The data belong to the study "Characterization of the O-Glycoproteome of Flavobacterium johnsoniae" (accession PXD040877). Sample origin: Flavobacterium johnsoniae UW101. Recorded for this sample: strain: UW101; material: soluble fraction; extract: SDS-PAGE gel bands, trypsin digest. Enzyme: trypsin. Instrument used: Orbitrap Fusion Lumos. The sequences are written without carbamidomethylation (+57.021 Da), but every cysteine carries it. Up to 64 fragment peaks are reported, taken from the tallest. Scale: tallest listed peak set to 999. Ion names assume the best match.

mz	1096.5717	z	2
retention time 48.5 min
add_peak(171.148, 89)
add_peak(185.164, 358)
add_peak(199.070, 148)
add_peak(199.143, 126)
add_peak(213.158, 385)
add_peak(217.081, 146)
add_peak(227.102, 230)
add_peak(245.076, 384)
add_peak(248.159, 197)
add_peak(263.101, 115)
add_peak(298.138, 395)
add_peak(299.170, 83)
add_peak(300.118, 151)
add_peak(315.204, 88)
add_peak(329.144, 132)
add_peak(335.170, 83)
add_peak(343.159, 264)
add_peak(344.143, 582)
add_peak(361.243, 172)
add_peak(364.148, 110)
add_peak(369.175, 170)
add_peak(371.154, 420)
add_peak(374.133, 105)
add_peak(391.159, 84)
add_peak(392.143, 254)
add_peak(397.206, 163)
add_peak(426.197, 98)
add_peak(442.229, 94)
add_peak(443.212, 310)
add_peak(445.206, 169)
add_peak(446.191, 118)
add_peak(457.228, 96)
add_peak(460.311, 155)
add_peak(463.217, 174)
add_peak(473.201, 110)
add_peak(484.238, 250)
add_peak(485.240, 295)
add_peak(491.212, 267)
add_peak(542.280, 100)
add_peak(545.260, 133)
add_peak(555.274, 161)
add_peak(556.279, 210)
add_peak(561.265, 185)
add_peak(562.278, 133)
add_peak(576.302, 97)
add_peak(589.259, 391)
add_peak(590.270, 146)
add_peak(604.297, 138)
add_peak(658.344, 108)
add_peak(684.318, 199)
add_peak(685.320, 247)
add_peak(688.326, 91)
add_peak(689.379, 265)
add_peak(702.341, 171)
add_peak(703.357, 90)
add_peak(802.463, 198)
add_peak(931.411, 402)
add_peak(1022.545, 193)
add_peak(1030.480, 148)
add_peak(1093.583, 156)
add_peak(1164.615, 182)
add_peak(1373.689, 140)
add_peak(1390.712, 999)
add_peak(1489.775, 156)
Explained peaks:
* 248.159 = y2 +TK
* 361.243 = y3 +L
* 460.311 = y4 +V
* 689.379 = y6 +ND
* 802.463 = y7 +I
* 1022.545 = y9 +GY
* 1093.583 = y10 +A
* 1164.615 = y11 +A
* 1390.712 = y13 +PE
* 1489.775 = y14 +V
* 213.158 = b2 +VL
* 604.297 = b5 +FN(deam)E
* 703.357 = b6 +V
* 1373.689 = y13-NH3
* 185.164 = a2
* 576.302 = a5
* 298.138 = int. PEA
* 329.144 = int. NDV
* 343.159 = int. IND
* 344.143 = int. N(deam)EV
* 369.175 = int. PEAA
* 374.133 = int. FN(deam)E-H2O
* 392.143 = int. FN(deam)E
* 397.206 = int. VPEA
* 426.197 = int. PEAAG
* 442.229 = int. INDV
* 443.212 = int. N(deam)EVV
* 491.212 = int. FN(deam)EV
* 589.259 = int. PEAAGY
Proposed peptides:
* VLFN(deam)EVVPEAAGYINDVLTK (prob. 95%)
Mods: deamidation on N4
Precursor error: -5.7 ppm
Backbone bonds with an ion: 12 of 19
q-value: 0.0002
Protein: DNA-directed RNA polymerase subunit beta' (rpoC, A5FIJ4)
Protein positions: 599-618
Organism: Flavobacterium johnsoniae
Precursor neutral mass: 2191.129 Da
Order not shown by the fragments: V1-L2, F3-E5, P8-E9, G12-Y13, N15-D16, T19-K20